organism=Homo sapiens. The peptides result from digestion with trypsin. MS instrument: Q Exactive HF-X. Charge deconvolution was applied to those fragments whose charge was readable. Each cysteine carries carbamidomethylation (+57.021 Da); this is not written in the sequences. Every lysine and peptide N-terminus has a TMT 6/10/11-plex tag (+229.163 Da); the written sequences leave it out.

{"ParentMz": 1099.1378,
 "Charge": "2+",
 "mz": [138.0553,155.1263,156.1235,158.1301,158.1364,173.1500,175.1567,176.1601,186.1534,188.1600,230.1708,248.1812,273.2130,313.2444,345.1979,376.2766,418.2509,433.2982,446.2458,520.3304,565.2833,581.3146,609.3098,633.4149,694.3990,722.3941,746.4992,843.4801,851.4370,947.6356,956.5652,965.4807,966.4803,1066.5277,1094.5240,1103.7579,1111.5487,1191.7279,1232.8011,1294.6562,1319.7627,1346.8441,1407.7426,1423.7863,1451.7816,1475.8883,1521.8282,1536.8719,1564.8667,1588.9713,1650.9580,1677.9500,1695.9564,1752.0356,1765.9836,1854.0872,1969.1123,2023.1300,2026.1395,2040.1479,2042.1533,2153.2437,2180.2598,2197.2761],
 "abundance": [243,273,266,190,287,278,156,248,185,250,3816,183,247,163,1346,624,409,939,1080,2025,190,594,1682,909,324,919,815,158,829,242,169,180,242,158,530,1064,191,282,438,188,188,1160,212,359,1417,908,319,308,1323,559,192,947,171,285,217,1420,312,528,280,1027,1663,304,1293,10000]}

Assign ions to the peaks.
- prec, 2197.2761
- whole tag, 230.1708
- y3, 520.3304
- b3, 609.3098
- b8, 1451.7816
- b1, 345.1979
- b9, 1564.8667
- y8, 1346.8441
- b2, 446.2458
- y6, 1103.7579
- b10, 1677.9500
- y2, 433.2982
- b4, 722.3941
- y4, 633.4149
- y9, 1475.8883
- b5, 851.4370
- y5, 746.4992
- y1, 376.2766
- a3, 581.3146
- y10, 1588.9713
- b7, 1094.5240
- y7, 1232.8011
- a2, 418.2509
- a8, 1423.7863
- a4, 694.3990
- a9, 1536.8719
- y11, 1752.0356
- b6, 965.4807
- a7, 1066.5277

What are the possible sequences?
DTYIENEKLISGK
Assignment confidence: confident
Other possibilities: -